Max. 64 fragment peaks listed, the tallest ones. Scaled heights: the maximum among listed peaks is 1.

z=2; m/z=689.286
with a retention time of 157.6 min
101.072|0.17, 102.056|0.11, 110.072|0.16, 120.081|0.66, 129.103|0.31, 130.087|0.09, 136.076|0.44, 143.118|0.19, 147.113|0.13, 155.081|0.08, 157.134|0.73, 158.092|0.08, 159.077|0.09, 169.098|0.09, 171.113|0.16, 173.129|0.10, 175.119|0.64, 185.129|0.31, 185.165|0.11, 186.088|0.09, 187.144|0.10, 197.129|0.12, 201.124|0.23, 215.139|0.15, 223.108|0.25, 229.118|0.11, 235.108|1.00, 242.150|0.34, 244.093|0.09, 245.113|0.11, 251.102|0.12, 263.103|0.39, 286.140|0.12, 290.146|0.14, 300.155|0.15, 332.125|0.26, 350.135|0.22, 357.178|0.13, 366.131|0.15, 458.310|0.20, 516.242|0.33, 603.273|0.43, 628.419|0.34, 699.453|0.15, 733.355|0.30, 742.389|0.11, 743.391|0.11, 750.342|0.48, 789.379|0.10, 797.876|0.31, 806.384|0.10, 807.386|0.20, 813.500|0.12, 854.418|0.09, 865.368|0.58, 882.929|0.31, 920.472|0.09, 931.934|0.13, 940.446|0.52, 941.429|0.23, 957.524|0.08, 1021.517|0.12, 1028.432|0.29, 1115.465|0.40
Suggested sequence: DFSYDFSPEDR (prob. 99%)
PTMs: none
Elemental formula: C61H80N14O23
Calculated monoisotopic mass: 1376.5521 Da
Explained intensity: 46%
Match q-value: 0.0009
Residues whose order the peaks leave open: D1-F2, P8-E9
Explained peaks:
175.119 → y1
290.146 → y2
516.242 → y4
603.273 → y5
750.342 → y6
865.368 → y7
1028.432 → y8
1115.465 → y9
263.103 → b2
350.135 → b3
158.092 → y1-NH3
332.125 → b3-H2O
235.108 → a2
223.108 → int SY-CO
251.102 → int SY
366.131 → int SYD
102.056 → imm. E
120.081 → imm. F
136.076 → imm. Y

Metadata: The peptides come from proteins digested with trypsin. Instrument and fragmentation method: Q Exactive, HCD.